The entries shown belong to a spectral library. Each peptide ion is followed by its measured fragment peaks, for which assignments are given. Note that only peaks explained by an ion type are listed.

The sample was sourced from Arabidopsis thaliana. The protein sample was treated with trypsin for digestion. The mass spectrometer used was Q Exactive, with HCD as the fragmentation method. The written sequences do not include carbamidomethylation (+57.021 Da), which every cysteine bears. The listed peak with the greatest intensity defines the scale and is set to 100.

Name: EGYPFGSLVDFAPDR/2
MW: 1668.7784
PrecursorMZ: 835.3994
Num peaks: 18
120.081 22 F immonium
136.076 100 Y immonium
169.061 13 b2-H2O
175.119 30 y1
187.071 17 b2
302.150 14 int. PFG
334.140 13 int. DFA
387.197 32 y3
458.228 65 y4
605.303 45 y5
660.830 22 y12²⁺
720.330 39 y6
819.400 35 y7
932.478 18 y8
1019.528 11 y9
1076.543 51 y10
1223.604 15 y11
1320.653 12 y12
Reliability: high

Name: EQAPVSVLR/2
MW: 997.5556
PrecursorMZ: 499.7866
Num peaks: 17
101.071 12 Q immonium
102.055 20 a1
175.119 28 y1
240.098 63 b2-H2O
241.082 10 b2-NH3
258.108 13 b2
286.176 10 int. VSV
311.136 12 b3-H2O
312.120 10 b3-NH3
329.145 8 b3
335.717 25 y6²⁺
383.230 43 int. PVSV
399.259 17 int. VSVL
474.304 37 y4
573.376 22 y5
670.427 100 y6
741.463 44 y7
Reliability: high

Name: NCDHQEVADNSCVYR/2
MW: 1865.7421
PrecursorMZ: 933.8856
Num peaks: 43
110.072 53 H immonium
175.119 50 y1
225.099 17 int. DH-CO
253.093 26 int. DH
266.125 22 int. HQ
275.081 32 b2
321.157 13 y2-NH3
338.183 26 y2
381.153 12 int. DHQ
390.109 27 b3
395.169 11 int. HQE
413.123 9 int. CDH
437.250 13 y3
499.173 54 a4
527.168 80 b4
597.284 15 y4
627.233 13 b11-NH3²⁺
638.202 19 b5-NH3
655.227 64 b5
661.800 7 y11-H2O²⁺
684.316 22 y5
739.335 50 y12²⁺
756.273 12 a6
767.244 24 b6-NH3
784.270 61 b6
788.338 7 y13-NH3²⁺
796.843 12 y13²⁺
798.359 95 y6
855.340 8 a7
866.314 9 b7-NH3
868.342 8 y14-NH3²⁺
876.858 13 y14²⁺
883.340 33 b7
913.386 44 y7
924.884 16 precursor-H2O²⁺
925.372 72 precursor-NH3²⁺
954.371 11 b8
984.424 100 y8
1069.403 10 b9
1083.492 51 y9
1212.535 40 y10
1323.568 7 y11-NH3
1340.597 14 y11
Reliability: high